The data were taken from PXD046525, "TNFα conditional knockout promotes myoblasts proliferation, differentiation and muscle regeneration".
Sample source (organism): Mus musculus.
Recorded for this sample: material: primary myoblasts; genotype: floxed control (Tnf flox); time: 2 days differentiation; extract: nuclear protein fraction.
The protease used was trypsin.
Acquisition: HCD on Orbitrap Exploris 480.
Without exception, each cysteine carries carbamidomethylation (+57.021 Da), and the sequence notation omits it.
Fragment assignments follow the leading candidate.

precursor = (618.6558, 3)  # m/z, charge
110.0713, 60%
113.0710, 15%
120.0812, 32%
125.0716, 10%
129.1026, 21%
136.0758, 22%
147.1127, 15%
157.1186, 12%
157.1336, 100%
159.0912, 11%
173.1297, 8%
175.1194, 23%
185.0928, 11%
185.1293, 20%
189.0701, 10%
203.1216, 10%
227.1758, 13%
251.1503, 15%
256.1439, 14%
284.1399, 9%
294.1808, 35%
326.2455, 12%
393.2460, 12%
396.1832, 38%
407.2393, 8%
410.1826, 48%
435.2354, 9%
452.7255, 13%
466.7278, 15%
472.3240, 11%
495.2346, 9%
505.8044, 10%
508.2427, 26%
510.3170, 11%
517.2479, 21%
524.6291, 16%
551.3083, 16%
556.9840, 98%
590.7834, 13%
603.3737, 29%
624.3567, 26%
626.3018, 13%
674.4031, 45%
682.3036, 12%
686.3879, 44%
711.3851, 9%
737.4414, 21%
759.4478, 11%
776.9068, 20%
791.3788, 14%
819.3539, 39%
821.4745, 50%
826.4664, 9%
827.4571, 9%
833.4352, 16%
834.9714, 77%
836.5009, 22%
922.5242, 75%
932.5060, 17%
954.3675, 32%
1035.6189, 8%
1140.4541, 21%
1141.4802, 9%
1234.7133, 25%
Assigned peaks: 175.1194 y1 +R, 472.3240 y4 +LLA, 603.3737 y5 +M, 674.4031 y6 +A, 821.4745 y7 +F, 922.5242 y8 +T, 1035.6189 y9 +I, 776.9068 y13^2, 189.0701 b2 +GM, 284.1399 b5^2 +LHQ, 682.3036 b6 +D, 819.3539 b7 +H, 410.1826 b7^2, 466.7278 b8^2 +I, 517.2479 b9^2 +T, 590.7834 b10^2 +F, 626.3018 b11^2 +A, 508.2427 b9-18^2, 110.0713 H immonium, 120.0812 F immonium
Best candidate: GMLHQDHITFAMLLAR
ID confidence: 0.99
Modifications: none; Elemental formula: C82H132N24O21S2; Theoretical neutral mass: 1852.9440 Da; Error: +0.8 ppm; Backbone bonds with an ion: 11 of 15; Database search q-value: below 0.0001; Protein: Cytoplasmic dynein 1 heavy chain 1 (Dync1h1, Q9JHU4); Protein positions: 3872-3887; Species: Mus musculus; Neutral mass: 1852.946 Da